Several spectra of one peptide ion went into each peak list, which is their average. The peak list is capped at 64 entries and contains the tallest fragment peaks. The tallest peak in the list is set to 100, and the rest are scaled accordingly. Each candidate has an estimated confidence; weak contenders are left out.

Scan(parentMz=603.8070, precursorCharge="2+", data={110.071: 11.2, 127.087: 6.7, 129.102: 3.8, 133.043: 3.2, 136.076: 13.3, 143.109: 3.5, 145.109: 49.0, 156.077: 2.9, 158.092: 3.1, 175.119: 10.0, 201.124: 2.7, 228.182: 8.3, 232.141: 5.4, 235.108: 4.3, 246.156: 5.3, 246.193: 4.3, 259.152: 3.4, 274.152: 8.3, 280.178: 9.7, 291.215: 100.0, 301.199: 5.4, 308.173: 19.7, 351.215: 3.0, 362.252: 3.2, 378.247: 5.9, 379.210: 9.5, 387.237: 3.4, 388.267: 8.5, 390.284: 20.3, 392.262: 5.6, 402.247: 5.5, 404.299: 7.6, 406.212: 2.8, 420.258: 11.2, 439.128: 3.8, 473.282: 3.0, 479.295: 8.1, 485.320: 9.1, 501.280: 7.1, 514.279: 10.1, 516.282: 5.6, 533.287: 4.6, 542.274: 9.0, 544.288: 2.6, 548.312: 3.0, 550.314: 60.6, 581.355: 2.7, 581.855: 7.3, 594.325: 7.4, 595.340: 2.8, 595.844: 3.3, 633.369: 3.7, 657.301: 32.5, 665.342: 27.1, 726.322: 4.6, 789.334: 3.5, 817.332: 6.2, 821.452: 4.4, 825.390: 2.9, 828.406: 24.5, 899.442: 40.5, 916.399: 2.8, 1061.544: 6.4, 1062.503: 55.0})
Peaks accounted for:
m/z 133.043: Imm-C(cam)
m/z 136.076: Imm-Y
m/z 145.109: intact tag
m/z 235.108: int AY
m/z 280.178: a1
m/z 291.215: y1
m/z 308.173: b1
m/z 351.215: a2
m/z 379.210: b2
m/z 390.284: y2
m/z 439.128: int YDC(cam)
m/z 514.279: a3
m/z 533.287: y3-NH3
m/z 542.274: b3
m/z 550.314: y3
m/z 657.301: b4
m/z 665.342: y4
m/z 789.334: a5
m/z 817.332: b5
m/z 828.406: y5
m/z 899.442: y6
m/z 916.399: b6
Peptide: (itraq4)-YAYDC(cam)VK(itraq4)
Confidence: secure
Next best: none
Modifications: an iTRAQ 4-plex tag on the N-terminus, carbamidomethylation on C5 and an iTRAQ 4-plex tag on K7
Calculated mass: 1205.5994 Da
Share of listed intensity explained: 62%
Order taken from the database: none

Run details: The sample analysed here came from Plasmodium falciparum. Spectra were acquired by HCD fragmentation.